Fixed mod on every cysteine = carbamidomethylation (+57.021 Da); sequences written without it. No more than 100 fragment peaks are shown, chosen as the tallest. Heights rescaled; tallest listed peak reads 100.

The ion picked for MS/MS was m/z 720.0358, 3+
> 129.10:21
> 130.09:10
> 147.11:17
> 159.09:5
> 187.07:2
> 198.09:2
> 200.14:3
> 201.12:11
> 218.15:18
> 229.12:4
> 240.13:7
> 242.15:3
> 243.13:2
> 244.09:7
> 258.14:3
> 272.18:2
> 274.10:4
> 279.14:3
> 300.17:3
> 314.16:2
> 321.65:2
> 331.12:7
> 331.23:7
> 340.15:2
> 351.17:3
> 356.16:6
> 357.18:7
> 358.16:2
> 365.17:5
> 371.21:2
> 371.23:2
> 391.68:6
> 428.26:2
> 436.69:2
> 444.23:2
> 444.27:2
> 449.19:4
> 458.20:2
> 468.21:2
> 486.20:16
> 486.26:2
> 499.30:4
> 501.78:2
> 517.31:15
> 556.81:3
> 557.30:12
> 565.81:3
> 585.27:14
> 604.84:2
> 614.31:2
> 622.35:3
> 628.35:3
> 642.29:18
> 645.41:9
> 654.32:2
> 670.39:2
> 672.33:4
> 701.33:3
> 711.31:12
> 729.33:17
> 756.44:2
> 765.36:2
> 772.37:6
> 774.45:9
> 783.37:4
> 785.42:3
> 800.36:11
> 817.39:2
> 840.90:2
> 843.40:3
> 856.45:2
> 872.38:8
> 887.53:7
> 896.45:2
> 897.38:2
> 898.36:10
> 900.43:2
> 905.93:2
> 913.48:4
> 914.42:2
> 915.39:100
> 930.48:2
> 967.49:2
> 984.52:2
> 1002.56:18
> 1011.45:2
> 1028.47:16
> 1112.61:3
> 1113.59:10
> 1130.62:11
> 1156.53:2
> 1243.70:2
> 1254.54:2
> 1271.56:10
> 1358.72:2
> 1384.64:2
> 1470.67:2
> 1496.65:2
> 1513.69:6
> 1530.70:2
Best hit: [+43.0058]-GGRGDVGSADIQDLEKWLAK (confidence 99%)
Mods: carbamylation on the N-terminus | Molecular formula: C92H148N28O32 | Calculated monoisotopic mass: 2157.0814 Da | Intensity explained: 89% | Cleavages seen: 16 of 19 | Species: Homo sapiens | Observed mass: 2157.086 Da
Identified fragments:
| m/z | ion |
|---|---|
| 129.10 | y1-H2O |
| 130.09 | y1-NH3 |
| 147.11 | y1 |
| 159.09 | imm W |
| 187.07 | AD internal |
| 200.14 | y2-H2O |
| 201.12 | y2-NH3 |
| 218.15 | y2 |
| 229.12 | DI internal |
| 240.13 | EK-H2O internal |
| 242.15 | IQ internal |
| 243.13 | LE internal |
| 244.09 | QD internal |
| 258.14 | EK internal |
| 272.18 | WL-CO internal |
| 274.10 | SAD internal |
| 300.17 | WL internal |
| 314.16 | b3 |
| 321.65 | b7++ |
| 331.12 | GSAD internal |
| 331.23 | y3 |
| 340.15 | DLE-H2O internal |
| 356.16 | b8-H2O++ |
| 357.18 | DIQ internal |
| 358.16 | DLE internal |
| 365.17 | b8++ |
| 371.21 | WLA internal |
| 371.23 | LEK internal |
| 391.68 | b9-H2O++ |
| 428.26 | KWL internal |
| 444.23 | EKW internal |
| 444.27 | y7++ |
| 449.19 | b10-H2O++ |
| 458.20 | b10++ |
| 486.20 | b5 |
| 486.26 | DLEK internal |
| 499.30 | y4-H2O |
| 501.78 | y8++ |
| 517.31 | y4 |
| 556.81 | y9-H2O++ |
| 557.30 | y9-NH3++ |
| 565.81 | y9++ |
| 585.27 | b6 |
| 622.35 | y10++ |
| 642.29 | b7 |
| 645.41 | y5 |
| 701.33 | a8 |
| 711.31 | b8-H2O |
| 729.33 | b8 |
| 756.44 | y6-H2O |
| 772.37 | a9 |
| 774.45 | y6 |
| 800.36 | b9 |
| 887.53 | y7 |
| 897.38 | b10-H2O |
| 898.36 | b10-NH3 |
| 905.93 | b17-NH3++ |
| 914.42 | b17++ |
| 915.39 | b10 |
| 1002.56 | y8 |
| 1011.45 | b11-NH3 |
| 1028.47 | b11 |
| 1112.61 | y9-H2O |
| 1113.59 | y9-NH3 |
| 1130.62 | y9 |
| 1156.53 | b12 |
| 1243.70 | y10 |
| 1254.54 | b13-NH3 |
| 1271.56 | b13 |
| 1358.72 | y11 |
| 1384.64 | b14 |
| 1496.65 | b15-NH3 |
| 1513.69 | b15 |

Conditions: Source organism: Homo sapiens. Sample conditions: clinical group: histologically normal; time: fetal; material: testis; extract: basic reversed-phase peptide fractionation; method: basic reversed-phase fractionation, LTQ Orbitrap Elite; fraction: 08. Proteolysis was carried out with trypsin. Fragmented using HCD.